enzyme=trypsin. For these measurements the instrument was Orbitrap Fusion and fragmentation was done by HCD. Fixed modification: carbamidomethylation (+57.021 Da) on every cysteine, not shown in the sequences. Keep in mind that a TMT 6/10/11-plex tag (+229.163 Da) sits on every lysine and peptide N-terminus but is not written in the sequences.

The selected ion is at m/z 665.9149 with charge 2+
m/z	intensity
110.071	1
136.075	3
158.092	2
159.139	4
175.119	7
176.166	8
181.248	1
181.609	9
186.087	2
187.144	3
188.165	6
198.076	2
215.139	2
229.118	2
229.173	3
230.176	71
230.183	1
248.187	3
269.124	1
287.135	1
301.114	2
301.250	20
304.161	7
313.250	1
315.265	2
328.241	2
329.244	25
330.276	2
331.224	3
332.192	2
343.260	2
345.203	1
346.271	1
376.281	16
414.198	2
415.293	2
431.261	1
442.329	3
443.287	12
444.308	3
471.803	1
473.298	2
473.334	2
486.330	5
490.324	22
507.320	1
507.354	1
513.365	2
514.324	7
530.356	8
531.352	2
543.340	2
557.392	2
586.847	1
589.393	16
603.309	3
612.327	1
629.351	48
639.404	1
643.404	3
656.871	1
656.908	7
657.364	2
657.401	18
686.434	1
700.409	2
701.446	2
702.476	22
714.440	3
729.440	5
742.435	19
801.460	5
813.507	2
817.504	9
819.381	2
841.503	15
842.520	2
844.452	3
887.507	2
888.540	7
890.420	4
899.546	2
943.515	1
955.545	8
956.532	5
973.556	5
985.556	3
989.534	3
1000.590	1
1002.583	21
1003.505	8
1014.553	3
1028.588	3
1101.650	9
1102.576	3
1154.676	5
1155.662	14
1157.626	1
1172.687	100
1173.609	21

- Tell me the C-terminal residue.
  Lysine, i.e. K.

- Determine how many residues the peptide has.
  The peptide has 8 residues.

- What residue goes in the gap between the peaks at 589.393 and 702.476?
  Peak-to-peak difference 113.083; matches leucine or isoleucine (L/I), residue mass 113.084.

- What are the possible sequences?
  1) VNADIVNK - almost certain

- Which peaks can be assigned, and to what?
  - 158.092: NA-CO internal
- 186.087: NA internal
- 301.250: a1+
- 329.244: b1+
- 376.281: y1+
- 415.293: a2+
- 443.287: b2+
- 473.298: y2-NH3+
- 486.330: a3+
- 490.324: y2+
- 514.324: b3+
- 589.393: y3+
- 612.327: b4-NH3+
- 629.351: b4+
- 656.908: prec-H2O++
- 657.401: prec-NH3++
- 702.476: y4+
- 714.440: a5+
- 742.435: b5+
- 813.507: a6+
- 817.504: y5+
- 841.503: b6+
- 888.540: y6+
- 955.545: b7+
- 985.556: y7-NH3+
- 1002.583: y7+
Probably mixed in: VIASELGEER [z=2] - y1+ 175.119, b2+ 442.329, b3+ 513.365, b5+ 729.440, b6+ 842.520, b7+ 899.546, b8+ 1028.588